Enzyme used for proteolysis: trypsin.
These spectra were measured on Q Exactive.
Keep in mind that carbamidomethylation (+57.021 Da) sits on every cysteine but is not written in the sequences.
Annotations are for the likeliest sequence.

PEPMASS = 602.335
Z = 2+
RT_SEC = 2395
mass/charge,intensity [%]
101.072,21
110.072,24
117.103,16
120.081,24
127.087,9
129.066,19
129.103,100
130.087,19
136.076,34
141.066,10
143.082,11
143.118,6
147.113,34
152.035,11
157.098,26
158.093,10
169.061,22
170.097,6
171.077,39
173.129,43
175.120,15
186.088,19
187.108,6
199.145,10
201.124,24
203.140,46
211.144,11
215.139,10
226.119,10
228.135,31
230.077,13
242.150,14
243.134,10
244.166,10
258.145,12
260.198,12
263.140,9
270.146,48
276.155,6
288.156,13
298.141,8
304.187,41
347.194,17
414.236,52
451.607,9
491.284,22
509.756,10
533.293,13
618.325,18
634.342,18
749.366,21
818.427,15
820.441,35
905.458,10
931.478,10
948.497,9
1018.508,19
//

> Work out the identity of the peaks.
101.072 [imm. Q], 129.103 [a2], 130.087 [y1-NH3], 147.113 [y1], 157.098 [b2], 258.145 [y2-H2O], 270.146 [internal-SVT-H2O], 276.155 [y2], 288.156 [internal-SVT], 347.194 [y3], 414.236 [internal-VVQS], 533.293 [y5], 634.342 [y6], 820.441 [y8], 931.478 [y9-NH3], 948.497 [y9]

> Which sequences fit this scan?
  GVVQSVTSVAEK: 0.99